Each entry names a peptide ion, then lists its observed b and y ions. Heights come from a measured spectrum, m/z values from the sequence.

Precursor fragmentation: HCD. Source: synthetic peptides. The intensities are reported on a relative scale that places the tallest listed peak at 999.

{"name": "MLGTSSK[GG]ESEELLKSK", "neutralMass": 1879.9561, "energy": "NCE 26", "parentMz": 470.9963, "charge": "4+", "mz": [147.113, 234.145, 245.132, 362.240, 423.750, 435.573, 464.584, 467.266, 475.324, 493.595, 527.277, 531.787, 546.284, 583.979, 588.408, 652.856, 696.372, 717.451, 739.888, 790.412, 818.923], "y": [80, 130, 370, 120, 40, 50, 130, 300, 290, 140, 320, 280, 999, 559, 100, 120, 240, 150, 759, 210, 340], "label": ["y1", "y2", "b2", "y3", "y7++", "y10+++", "y11+++", "y8++", "y4", "y12+++", "y13+++", "y9++", "y14+++", "y15+++", "y5", "y10++", "y11++", "y6", "y12++", "y13++", "y14++"]}

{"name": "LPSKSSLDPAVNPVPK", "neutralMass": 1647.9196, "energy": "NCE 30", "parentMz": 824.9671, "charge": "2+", "mz": [147.113, 211.144, 244.166, 298.176, 426.271, 440.287, 498.772, 513.303, 548.306, 554.330, 600.335, 605.327, 653.854, 676.383, 703.388, 713.419, 719.899, 768.425, 821.488, 828.446, 936.515, 996.536, 1049.599, 1095.604, 1136.631, 1209.647, 1223.663, 1351.758, 1405.769, 1438.790], "y": [60, 90, 999, 60, 190, 220, 50, 110, 90, 160, 80, 250, 170, 120, 80, 120, 100, 440, 749, 509, 180, 60, 90, 200, 170, 260, 340, 20, 370, 110], "label": ["y1", "b2", "y2", "b3", "b4", "y4", "b10++", "b5", "b11++", "y5", "b6", "b12++", "b13++", "y13++", "b14++", "b7", "y14++", "y15++", "y8", "b8", "y9", "b10", "y10", "b11", "y11", "b12", "y12", "y13", "b14", "y14"]}

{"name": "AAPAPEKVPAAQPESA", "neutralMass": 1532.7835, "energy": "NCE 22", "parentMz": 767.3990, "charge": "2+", "mz": [143.081, 240.134, 311.171, 403.182, 566.311, 602.278, 612.317, 665.362, 679.359, 696.362, 722.875, 731.880, 764.430, 770.368, 869.436, 932.520, 997.531, 1003.557, 1131.616, 1223.627, 1294.664], "y": [20, 100, 190, 220, 20, 30, 250, 20, 30, 999, 170, 20, 210, 200, 20, 40, 10, 10, 160, 190, 10], "label": ["b2", "b3", "b4", "y4", "b12++", "y6", "y12++", "b7", "b14++", "y14++", "b15++", "y15++", "b8", "y8", "y9", "b10", "y10", "b11", "b12", "y12", "y13"]}